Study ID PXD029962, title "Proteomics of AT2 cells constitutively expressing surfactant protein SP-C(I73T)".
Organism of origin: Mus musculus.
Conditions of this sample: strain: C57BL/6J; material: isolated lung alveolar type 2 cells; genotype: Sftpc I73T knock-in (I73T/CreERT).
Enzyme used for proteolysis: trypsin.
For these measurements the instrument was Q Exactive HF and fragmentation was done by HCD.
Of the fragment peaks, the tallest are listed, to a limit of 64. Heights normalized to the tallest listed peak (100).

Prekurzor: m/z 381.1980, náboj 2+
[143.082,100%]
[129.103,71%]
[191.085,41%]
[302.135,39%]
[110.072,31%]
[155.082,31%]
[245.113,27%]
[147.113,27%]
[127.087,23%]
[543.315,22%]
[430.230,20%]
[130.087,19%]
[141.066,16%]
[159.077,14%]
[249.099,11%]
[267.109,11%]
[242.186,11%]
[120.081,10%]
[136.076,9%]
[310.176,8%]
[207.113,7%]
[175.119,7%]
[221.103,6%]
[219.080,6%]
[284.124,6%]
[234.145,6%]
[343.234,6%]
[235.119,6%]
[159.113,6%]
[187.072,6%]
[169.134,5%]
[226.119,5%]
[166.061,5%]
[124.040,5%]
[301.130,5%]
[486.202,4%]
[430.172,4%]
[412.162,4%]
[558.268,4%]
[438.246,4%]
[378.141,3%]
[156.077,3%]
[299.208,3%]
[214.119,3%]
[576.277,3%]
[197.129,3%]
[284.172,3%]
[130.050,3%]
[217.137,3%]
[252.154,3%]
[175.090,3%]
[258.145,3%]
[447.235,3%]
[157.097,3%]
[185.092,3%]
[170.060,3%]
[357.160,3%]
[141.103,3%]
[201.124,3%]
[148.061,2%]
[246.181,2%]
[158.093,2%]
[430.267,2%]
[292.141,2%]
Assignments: 148.061 y1 | 245.113 y2 | 302.135 y3 | 430.230 y4 | 543.315 y5 | 219.080 b2 | 130.050 y1-H2O | 284.124 y3-H2O | 191.085 a2 | 299.208 internal LKG
Candidate peptides:
1. SMLKGPE - very strong
Mods: none
Chemical formula: C32H56N8O11S
Calculated monoisotopic mass: 760.3789 Da
Error: +3.3 ppm
Backbone bonds with an ion: 5 of 6
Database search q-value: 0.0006
Protein's organism: Mus musculus
Precursor neutral mass: 760.381 Da